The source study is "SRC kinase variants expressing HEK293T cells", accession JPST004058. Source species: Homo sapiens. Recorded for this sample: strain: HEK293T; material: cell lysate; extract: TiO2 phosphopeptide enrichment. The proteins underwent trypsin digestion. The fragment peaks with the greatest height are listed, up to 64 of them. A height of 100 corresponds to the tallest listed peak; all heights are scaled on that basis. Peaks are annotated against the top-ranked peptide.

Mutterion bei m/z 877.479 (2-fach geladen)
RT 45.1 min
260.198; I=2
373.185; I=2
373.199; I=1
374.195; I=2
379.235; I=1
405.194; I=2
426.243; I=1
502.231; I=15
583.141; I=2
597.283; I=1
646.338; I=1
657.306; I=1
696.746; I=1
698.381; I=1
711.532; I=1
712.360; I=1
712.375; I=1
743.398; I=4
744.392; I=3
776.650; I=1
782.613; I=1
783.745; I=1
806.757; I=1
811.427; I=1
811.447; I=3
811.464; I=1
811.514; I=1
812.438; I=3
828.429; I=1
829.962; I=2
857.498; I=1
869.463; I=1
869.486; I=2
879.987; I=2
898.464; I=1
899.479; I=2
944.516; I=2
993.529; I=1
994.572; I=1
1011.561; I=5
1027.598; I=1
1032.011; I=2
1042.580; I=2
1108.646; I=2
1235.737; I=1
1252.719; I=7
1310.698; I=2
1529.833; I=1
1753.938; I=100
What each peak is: 426.243 [b5-H2O], 712.375 [y6], 811.447 [y7], 1042.580 [b11], 1310.698 [y12], 1753.938 [prec]
Sequences that fit:
1. SVSVAISLEGVHVVDSR [0.60]